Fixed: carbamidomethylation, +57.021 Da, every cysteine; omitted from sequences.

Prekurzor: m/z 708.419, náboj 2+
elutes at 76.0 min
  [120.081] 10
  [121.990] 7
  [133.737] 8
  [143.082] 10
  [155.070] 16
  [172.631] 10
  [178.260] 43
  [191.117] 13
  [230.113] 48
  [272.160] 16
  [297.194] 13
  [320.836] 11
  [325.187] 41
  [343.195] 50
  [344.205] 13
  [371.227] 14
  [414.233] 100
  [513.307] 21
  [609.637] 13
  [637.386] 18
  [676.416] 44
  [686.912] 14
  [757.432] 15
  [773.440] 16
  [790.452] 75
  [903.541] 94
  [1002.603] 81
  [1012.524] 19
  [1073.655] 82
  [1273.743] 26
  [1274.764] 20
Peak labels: y5+ (676.42) | y6+ +N (790.45) | y7+ +L (903.54) | y8+ +V (1002.60) | y9+ +A (1073.66) | y11+ +SL (1273.74) | y11++ (637.39) | b1+ +(carb)-V (143.08) | b2+ +S (230.11) | b3+ +L (343.20) | b4+ +A (414.23) | b5+ +V (513.31) | y6-NH3+ (773.44) | b3-H2O+ (325.19) | internal-SLA (272.16) | internal-SLAV (371.23)
Likeliest peptide: (carb)-VSLAVLNPYIKR
Conf.: probable
Modifications: carbamylation on the N-terminus; Bonds covered: 7 of 11; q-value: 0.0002; Protein match: ATP synthase peripheral stalk subunit OSCP, mitochondrial (Atp5po, Q9DB20); Location: 74-85; Order not fixed by the main ion series: P8-R12

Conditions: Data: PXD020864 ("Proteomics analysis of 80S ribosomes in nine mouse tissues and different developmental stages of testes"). The biological material was derived from Mus musculus. Sample conditions: material: liver; time: adult; extract: 80S ribosome (monosome) proteins. The enzyme used for digestion was trypsin. Acquisition details: instrument Orbitrap Fusion Lumos, fragmentation HCD.